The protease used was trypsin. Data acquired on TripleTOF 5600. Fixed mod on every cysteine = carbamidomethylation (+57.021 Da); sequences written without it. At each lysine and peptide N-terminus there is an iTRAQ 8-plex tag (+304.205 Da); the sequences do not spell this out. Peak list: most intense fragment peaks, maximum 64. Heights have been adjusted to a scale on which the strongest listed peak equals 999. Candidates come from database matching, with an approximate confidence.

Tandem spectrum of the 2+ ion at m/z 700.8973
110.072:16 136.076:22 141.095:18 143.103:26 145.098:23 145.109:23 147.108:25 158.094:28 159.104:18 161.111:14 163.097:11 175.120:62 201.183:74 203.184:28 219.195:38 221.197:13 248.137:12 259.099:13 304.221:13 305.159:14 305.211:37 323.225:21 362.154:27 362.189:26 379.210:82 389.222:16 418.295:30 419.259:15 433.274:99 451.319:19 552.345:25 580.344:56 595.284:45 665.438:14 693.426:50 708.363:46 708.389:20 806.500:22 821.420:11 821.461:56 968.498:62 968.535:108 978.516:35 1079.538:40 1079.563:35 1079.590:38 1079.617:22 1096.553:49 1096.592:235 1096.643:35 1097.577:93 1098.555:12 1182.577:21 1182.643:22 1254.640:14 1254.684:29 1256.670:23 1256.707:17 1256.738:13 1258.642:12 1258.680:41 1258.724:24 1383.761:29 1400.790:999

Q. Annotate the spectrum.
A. {"158.094": "y1-NH3", "175.120": "y1", "305.159": "y2-NH3", "362.189": "y3-NH3", "379.210": "y3", "433.274": "b1", "552.345": "a2", "580.344": "b2", "595.284": "y5", "665.438": "a3", "693.426": "b3", "708.363": "y6", "806.500": "b4", "821.461": "y7", "968.535": "y8", "1079.617": "b7", "1400.790": "p"}

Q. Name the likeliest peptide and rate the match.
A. QFLLSEGFR
Reliability: 0.99
Next best: nothing close

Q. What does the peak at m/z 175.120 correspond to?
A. That peak, m/z 175.120, is y1: the last residue (R), charge 1+.

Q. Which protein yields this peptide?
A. aspartate--tRNA ligase (Ahy_A06g030553, A0A445CWQ9), residues 253 to 261; it is shared, with other genes numbering 1.